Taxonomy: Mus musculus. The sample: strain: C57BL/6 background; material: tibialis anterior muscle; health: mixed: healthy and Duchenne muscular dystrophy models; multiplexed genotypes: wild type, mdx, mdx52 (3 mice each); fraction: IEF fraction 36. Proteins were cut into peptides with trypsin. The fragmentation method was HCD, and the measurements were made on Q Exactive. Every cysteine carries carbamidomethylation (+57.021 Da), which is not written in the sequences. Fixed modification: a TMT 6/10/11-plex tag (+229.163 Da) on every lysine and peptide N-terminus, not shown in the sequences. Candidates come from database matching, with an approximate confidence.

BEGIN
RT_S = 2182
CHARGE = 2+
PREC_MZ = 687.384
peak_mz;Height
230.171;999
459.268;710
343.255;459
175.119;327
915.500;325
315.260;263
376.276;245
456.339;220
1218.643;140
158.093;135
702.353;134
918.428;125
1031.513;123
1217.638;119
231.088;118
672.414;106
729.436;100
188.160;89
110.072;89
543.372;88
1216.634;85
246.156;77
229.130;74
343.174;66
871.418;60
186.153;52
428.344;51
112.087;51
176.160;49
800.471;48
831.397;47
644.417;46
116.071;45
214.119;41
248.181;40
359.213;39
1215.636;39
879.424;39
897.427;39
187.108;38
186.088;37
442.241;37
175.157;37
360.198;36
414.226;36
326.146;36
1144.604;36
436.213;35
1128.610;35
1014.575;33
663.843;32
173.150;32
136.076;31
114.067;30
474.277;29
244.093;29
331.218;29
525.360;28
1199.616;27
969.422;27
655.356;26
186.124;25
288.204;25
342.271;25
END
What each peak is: 175.119 -> y1, 246.156 -> y2, 360.198 -> y3, 459.268 -> y4, 702.353 -> y7, 831.397 -> y8, 918.428 -> y9, 1031.513 -> y10, 343.255 -> b1, 456.339 -> b2, 543.372 -> b3, 672.414 -> b4, 729.436 -> b5, 800.471 -> b6, 915.500 -> b7, 1014.575 -> b8, 1128.610 -> b9, 158.093 -> y1-NH3, 229.130 -> y2-NH3, 343.174 -> y3-NH3, 442.241 -> y4-NH3, 525.360 -> b3-H2O, 315.260 -> a1, 428.344 -> a2, 644.417 -> a4, 186.088 -> internal NA, 186.124 -> internal VN-CO, 214.119 -> internal VN, 244.093 -> internal GAD, 112.087 -> Imm-R-NH3, 230.171 -> cleaved tag
Potential peptides:
- LLSEGADVNAR: high, 99%
Elemental formula: C55[13C]4H101N16[15N]O20
Calculated monoisotopic mass: 1372.7513 Da
Intensity explained: 73%
Cleavages seen: 10 of 10
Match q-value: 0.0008
Protein: Mitochondrial disaggregase (Clpb, Q60649)
Protein positions: 153-163
Taxon: Mus musculus
Neutral mass: 1372.753 Da
Order not shown by the fragments: none